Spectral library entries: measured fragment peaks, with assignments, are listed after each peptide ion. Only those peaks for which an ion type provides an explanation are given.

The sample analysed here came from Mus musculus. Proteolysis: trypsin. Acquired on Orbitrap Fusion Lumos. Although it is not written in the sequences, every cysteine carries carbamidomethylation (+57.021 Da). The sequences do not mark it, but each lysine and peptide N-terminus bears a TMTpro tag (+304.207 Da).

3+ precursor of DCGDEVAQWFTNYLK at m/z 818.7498
> 101.071 8 immonium Q
> 102.055 8 immonium E
> 120.081 33 immonium F
> 136.077 10 immonium Y
> 159.092 79 immonium W
> 305.216 35 tag ion
> 420.243 16 b1
> 451.321 77 y1
> 564.406 49 y2
> 727.470 15 y3
> 752.322 47 b4
> 841.514 10 y4
> 881.365 100 b5
> 942.569 13 y5
> 952.440 7 a6
> 980.433 38 b6
> 1051.467 38 b7
> 1179.534 34 b8
Confidence in the match: very high, 99%

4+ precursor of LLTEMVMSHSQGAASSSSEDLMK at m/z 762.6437
> 102.056 11 immonium E
> 104.053 18 immonium M
> 110.072 32 immonium H
> 175.071 8 SS internal
> 217.082 7 SE internal
> 305.216 20 tag ion
> 418.300 16 b1
> 451.322 100 y1
> 531.381 10 b2
> 582.362 88 y2
> 673.861 14 b9^2
> 695.448 12 y3
> 772.397 13 b11-18^2
> 781.413 24 b11^2
> 809.917 48 b12^2
> 836.442 9 b13-18^2
> 845.438 54 b13^2
> 880.957 36 b14^2
> 892.519 25 b5
> 915.470 17 b15-18^2
> 915.957 11 b15-17^2
> 991.586 18 b6
> 1122.620 14 b7
Confidence in the match: very high, 99%